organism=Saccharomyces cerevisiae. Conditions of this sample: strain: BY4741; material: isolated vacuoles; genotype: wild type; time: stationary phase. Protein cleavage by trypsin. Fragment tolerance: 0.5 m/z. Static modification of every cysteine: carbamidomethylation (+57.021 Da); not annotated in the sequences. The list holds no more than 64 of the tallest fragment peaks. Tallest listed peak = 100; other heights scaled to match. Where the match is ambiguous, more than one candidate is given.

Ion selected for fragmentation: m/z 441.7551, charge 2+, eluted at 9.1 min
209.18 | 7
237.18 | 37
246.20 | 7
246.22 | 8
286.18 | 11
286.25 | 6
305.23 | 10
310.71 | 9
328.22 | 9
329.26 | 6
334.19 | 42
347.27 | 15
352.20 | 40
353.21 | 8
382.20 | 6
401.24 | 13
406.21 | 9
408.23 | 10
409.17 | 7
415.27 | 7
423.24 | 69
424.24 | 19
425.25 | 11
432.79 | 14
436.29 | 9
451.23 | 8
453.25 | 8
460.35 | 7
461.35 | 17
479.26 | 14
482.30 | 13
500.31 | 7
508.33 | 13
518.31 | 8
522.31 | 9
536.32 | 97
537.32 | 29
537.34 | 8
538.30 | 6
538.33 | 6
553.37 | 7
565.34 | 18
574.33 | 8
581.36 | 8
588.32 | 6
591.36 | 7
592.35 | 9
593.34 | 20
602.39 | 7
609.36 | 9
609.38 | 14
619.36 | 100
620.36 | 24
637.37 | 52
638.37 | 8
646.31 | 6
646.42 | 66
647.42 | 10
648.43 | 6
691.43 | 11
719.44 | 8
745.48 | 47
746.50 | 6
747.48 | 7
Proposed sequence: HVDALTVK
Reliability: 99%
Modifications: none | Molecular formula: C39H67N11O12 | Calculated monoisotopic mass: 881.4971 Da | Precursor error: -1.6 ppm | Explained intensity: 67% | Source protein: Vacuolar aminopeptidase 1 (APE1, P14904) | Residues: 132-139 | Residues whose order the peaks leave open: V7-K8
Matched peaks: 246.22 y2, 347.27 y3, 460.35 y4, 646.42 y6, 745.48 y7, 237.18 b2, 352.20 b3, 423.24 b4, 536.32 b5, 637.37 b6, 334.19 b3-H2O, 518.31 b5-H2O, 619.36 b6-H2O, 209.18 a2, 508.33 a5, 609.38 a6, 432.79 parent-H2O++, 353.21 b3 isotope, 424.24 b4 isotope, 537.32 b5 isotope, 620.36 b6-H2O isotope, 638.37 b6 isotope, 647.42 y6 isotope, 746.50 y7 isotope